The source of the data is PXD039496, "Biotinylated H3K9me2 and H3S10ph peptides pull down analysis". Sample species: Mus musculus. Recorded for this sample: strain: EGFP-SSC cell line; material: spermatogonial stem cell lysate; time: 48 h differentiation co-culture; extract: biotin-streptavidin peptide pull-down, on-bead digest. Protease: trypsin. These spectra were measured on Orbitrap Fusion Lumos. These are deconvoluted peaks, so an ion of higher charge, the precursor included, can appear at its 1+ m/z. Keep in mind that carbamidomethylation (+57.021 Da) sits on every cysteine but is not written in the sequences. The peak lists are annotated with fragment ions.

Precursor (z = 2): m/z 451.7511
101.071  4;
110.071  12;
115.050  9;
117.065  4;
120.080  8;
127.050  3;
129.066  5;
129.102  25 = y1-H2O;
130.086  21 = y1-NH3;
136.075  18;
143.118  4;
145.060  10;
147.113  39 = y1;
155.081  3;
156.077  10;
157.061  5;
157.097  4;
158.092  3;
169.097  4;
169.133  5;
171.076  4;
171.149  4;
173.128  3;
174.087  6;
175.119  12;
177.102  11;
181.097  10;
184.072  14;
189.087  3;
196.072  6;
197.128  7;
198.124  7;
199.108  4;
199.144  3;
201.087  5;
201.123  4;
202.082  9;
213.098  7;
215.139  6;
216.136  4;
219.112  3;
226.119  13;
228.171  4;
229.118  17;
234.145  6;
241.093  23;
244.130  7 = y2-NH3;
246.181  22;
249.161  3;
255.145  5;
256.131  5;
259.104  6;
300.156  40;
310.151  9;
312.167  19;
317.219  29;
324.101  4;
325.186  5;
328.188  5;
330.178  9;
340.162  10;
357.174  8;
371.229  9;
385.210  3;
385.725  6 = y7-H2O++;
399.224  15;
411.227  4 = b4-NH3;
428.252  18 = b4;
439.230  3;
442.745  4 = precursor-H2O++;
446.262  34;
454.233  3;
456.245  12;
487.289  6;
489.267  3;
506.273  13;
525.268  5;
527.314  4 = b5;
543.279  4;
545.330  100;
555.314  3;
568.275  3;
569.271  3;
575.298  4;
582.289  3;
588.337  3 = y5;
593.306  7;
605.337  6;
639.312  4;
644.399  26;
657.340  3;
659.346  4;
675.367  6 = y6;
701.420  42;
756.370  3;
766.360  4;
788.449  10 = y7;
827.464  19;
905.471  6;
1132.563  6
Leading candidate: NISLVDNK
P(correct): 90%
Monoisotopic mass: 901.4869 Da
Error: +0.8 ppm
Matched intensity: 15%
Measured neutral mass: 901.488 Da